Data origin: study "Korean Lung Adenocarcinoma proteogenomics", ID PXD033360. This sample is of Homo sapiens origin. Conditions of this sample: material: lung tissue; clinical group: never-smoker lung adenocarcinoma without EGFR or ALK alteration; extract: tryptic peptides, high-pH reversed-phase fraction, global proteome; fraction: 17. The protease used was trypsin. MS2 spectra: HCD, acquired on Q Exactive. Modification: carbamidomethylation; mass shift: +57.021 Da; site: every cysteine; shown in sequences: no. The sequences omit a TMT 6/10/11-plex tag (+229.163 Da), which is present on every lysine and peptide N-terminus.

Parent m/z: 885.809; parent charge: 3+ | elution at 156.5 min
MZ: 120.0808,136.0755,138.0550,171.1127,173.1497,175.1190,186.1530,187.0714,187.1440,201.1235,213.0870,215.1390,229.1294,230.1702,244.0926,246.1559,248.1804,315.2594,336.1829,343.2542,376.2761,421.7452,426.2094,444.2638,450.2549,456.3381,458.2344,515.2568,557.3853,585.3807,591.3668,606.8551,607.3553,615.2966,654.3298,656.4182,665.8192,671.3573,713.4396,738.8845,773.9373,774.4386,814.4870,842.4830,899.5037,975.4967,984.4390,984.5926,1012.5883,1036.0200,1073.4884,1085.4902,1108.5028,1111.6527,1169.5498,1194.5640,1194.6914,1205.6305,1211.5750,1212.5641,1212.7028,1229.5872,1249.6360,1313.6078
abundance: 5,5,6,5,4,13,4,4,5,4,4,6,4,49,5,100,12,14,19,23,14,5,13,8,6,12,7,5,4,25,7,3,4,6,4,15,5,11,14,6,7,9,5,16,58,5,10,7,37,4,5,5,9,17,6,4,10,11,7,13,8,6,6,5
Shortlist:
#1 LLEAGEGLVTITPTTGSDGRPDAR - 99%
Modified residues: only the fixed ones
Molecular formula: C110[13C]4H192N31[15N]O40
Explained intensity: 78%
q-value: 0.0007
Organism: Homo sapiens
Precursor neutral mass: 2654.405 Da
Peptide ends: one end was not made by the enzyme
Residues the ladder does not order: P13-D18, G19-R20, P21-D22
Identified fragments: 171.1127 = int. GL, 175.1190 = y1, 187.0714 = int. GE, 187.1440 = int. TI-CO, 201.1235 = int. VT, 213.0870 = int. PD, 215.1390 = int. TI, 229.1294 = y2-NH3, 230.1702 = whole tag, 244.0926 = int. GEG, 246.1559 = y2, 315.2594 = a1, 336.1829 = y6^2, 343.2542 = b1, 426.2094 = int. DGRP, 456.3381 = b2, 458.2344 = y4, 557.3853 = a3, 585.3807 = b3, 615.2966 = y12^2, 654.3298 = y6-NH3, 656.4182 = b4, 665.8192 = y13^2, 671.3573 = y6, 713.4396 = b5, 814.4870 = a6, 842.4830 = b6, 899.5037 = b7, 984.5926 = a8, 1012.5883 = b8, 1036.0200 = y21^2, 1111.6527 = b9, 1194.6914 = b10-H2O, 1205.6305 = b22^2, 1211.5750 = y12-H2O, 1212.5641 = y12-NH3, 1212.7028 = b10, 1229.5872 = y12, 1313.6078 = y13-NH3